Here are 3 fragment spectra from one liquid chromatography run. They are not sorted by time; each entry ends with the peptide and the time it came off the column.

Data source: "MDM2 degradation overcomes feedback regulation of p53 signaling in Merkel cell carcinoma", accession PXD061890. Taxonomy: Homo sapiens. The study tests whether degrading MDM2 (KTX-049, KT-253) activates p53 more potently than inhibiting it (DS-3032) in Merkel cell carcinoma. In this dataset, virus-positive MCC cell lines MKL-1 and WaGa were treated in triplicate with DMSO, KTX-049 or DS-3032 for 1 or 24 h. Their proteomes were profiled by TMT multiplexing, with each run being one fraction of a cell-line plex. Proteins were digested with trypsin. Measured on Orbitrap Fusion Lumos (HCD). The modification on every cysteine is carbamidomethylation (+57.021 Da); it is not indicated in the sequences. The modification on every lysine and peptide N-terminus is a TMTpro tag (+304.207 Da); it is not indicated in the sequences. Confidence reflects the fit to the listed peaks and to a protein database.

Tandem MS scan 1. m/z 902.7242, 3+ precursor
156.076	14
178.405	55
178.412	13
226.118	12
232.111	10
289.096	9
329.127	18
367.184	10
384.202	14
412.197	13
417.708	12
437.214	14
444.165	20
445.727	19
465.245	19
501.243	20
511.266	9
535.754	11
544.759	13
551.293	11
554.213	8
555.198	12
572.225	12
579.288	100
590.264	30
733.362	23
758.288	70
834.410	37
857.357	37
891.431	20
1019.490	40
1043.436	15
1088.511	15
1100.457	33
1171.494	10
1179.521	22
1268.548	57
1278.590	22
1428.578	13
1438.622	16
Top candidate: CNPGTGQCVCPAGWVGEQCQH
Match confidence: almost certain, 99%
Assignments: {"y1": 156.076, "y3": 444.165, "y4": 572.225, "y6": 758.288, "y7": 857.357, "y8": 1043.436, "y9": 1100.457, "y10": 1171.494, "y11": 1268.548, "y12": 1428.578, "b1": 465.245, "b2": 579.288, "b4": 733.362, "b5": 834.410, "b6": 891.431, "b7": 1019.490, "b8": 1179.521, "b9": 1278.590, "b10": 1438.622, "y4-H2O": 554.213, "y4-NH3": 555.198, "a2": 551.293, "int PAG": 226.118, "int QC": 289.096, "int CPA": 329.127, "int PAGW": 412.197, "int PAGWV": 511.266}
RT (min): 21.2

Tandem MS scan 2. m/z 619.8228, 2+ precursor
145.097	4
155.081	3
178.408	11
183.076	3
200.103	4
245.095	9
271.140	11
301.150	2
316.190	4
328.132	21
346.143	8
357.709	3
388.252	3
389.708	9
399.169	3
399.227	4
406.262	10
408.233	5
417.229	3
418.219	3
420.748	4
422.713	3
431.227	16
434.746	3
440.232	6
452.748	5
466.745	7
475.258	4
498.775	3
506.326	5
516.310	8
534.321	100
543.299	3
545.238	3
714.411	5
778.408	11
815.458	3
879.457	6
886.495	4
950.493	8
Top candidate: TQPM(+15.99)TAQAA
Match confidence: almost certain, 99%
Assignments: {"b1": 406.262, "b2": 534.321, "b4": 778.408, "b5": 879.457, "b6": 950.493, "y3-H2O": 271.140, "b2-H2O": 516.310, "b4-CH4SO": 714.411, "b5-CH4SO": 815.458, "b6-CH4SO": 886.495, "a2": 506.326, "int AQ": 200.103, "int PM(+15.99)": 245.095, "int TAQ": 301.150, "int PM(+15.99)T-H2O": 328.132, "int PM(+15.99)T": 346.143, "int PM(+15.99)TAQ": 545.238}
RT (min): 6.7

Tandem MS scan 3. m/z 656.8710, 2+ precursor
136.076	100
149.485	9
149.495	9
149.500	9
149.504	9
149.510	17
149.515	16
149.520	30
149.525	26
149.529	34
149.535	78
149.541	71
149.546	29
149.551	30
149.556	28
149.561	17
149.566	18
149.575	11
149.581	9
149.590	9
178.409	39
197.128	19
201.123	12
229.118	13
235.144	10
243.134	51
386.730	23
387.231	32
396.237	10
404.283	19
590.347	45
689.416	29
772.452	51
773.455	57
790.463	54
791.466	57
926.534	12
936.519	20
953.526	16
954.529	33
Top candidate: VGEVTYVEL
Match confidence: almost certain, 99%
Assignments: {"b1": 404.283, "b3": 590.347, "b4": 689.416, "b5": 790.463, "b6": 953.526, "y2-H2O": 243.134, "b5-H2O": 772.452, "immonium Y": 136.076}
RT (min): 55.6